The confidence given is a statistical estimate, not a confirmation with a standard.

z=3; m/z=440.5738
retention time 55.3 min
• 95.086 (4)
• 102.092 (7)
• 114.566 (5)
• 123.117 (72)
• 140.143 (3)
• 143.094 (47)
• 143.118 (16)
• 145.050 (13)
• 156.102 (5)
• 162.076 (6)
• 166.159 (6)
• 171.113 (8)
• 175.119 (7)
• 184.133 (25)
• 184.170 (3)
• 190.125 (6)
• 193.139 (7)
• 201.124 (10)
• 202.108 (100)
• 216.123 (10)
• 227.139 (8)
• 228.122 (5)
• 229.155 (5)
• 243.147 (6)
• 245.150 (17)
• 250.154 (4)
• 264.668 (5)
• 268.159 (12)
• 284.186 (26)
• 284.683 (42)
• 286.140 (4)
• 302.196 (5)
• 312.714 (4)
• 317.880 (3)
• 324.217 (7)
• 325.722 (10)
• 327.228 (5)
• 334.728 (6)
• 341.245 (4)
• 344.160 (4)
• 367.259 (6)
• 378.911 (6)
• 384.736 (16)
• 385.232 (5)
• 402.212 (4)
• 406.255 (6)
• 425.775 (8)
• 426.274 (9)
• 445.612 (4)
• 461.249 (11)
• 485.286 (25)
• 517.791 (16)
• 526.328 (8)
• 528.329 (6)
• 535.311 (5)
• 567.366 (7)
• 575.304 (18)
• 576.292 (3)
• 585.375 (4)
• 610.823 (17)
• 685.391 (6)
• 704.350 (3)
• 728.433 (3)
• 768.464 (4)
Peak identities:
m/z 143.118: a2
m/z 171.113: b2
m/z 175.119: y1
m/z 268.159: y4^2+
m/z 286.140: b3
m/z 461.249: y8^2+
m/z 517.791: y9^2+
m/z 535.311: y4
m/z 575.304: y10^2+
m/z 610.823: y11^2+
m/z 704.350: y6-NH3
Possible sequences:
1. VADISLADFGRR (confidence 99%)
PTMs: none
Molecular formula: C57H94N18O18
Theoretical neutral mass: 1318.6993 Da
Precursor error: +0.2 ppm
Bonds covered: 6 of 11
Protein: Adenosylhomocysteinase (SAH1, D7G8Q4)
Location: 8-19
Organism: Ectocarpus siliculosus
Precursor neutral mass: 1318.700 Da

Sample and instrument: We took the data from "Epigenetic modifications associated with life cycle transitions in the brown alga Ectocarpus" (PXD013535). Species of origin: Ectocarpus siliculosus. Protease used: trypsin. Acquisition: HCD on Q Exactive HF-X.